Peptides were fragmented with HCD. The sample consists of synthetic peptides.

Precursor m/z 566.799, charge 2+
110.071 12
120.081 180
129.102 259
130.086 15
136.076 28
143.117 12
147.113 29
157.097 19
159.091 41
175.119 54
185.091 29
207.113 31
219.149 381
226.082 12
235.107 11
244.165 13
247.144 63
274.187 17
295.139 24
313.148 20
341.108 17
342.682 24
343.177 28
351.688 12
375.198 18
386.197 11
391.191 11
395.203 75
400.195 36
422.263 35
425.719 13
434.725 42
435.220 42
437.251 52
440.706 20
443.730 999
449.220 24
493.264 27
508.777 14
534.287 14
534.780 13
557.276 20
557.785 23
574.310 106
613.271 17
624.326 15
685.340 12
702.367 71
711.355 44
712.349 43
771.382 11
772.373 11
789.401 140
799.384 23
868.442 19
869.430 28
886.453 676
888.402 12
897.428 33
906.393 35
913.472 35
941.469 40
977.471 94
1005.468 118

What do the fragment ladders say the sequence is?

Precursor m/z = 566.799, charge = 2+, neutral mass = 1131.583 Da.

The y ladder begins at 19.018 (water plus a proton) and is read from the C-terminus:
y1 175.119: +156.101 = R
y2 274.187: +99.068 = V
y3 437.251: +163.064 = Y
y4 574.310: +137.059 = H
y5 702.367: +128.057 = Q
y6 789.401: +87.034 = S
y7 886.453: +97.052 = P
From the end of the y ladder to the whole peptide (MH+): 246.14 = a gap, perhaps F + V

Result: <gap 246.14>PSQHYVR, incomplete where a mass is shown.

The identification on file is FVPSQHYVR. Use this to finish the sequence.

Gap 246.14 -> FV (246.137)
Total: 1131.583 Da calculated, 1131.583 Da from the precursor.

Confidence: 0.99
Annotated peaks:
175.119  y1
274.187  y2
437.251  y3
574.310  y4
702.367  y5
351.688  y5²⁺
789.401  y6
395.203  y6²⁺
886.453  y7
443.730  y7²⁺
493.264  y8²⁺
247.144  b2
685.340  y5-NH3
343.177  y5-NH3²⁺
772.373  y6-NH3
386.197  y6-H2O²⁺
868.442  y7-H2O
869.430  y7-NH3
434.725  y7-H2O²⁺
435.220  y7-NH3²⁺
219.149  a2
157.097  int PS-CO
185.091  int PS
295.139  int PSQ-H2O
313.148  int PSQ
400.195  int HYV
613.271  int PSQHY
110.071  immonium H
120.081  immonium F
136.076  immonium Y